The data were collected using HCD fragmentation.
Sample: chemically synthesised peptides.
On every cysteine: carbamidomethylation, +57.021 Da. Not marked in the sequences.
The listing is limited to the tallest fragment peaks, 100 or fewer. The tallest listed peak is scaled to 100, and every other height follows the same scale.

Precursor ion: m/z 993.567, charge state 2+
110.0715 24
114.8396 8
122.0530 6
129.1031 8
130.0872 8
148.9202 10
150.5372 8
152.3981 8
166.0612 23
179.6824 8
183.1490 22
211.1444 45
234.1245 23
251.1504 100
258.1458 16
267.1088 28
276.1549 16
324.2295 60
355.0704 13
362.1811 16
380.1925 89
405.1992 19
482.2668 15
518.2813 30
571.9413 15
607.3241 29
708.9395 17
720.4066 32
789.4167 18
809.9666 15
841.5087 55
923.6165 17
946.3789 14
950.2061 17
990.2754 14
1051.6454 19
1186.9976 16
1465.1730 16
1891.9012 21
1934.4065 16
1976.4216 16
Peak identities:
276.1549	y2
405.1992	y3
518.2813	y4
841.5087	y7
1051.6454	y9
251.1504	b2
380.1925	b3
607.3241	b5
720.4066	b6
129.1031	y1-H2O
130.0872	y1-NH3
258.1458	y2-H2O
362.1811	b3-H2O
789.4167	b7-H2O
183.1490	int. PI-CO
211.1444	int. PI
267.1088	int. HE
324.2295	int. IPL
110.0715	H immonium
Leading candidate: IHELNLSQPIPLIIEEK (prob. 99%)
Mods: none; Explained intensity: 67%; Bond coverage: 9 of 16; Precursor neutral mass: 1985.119 Da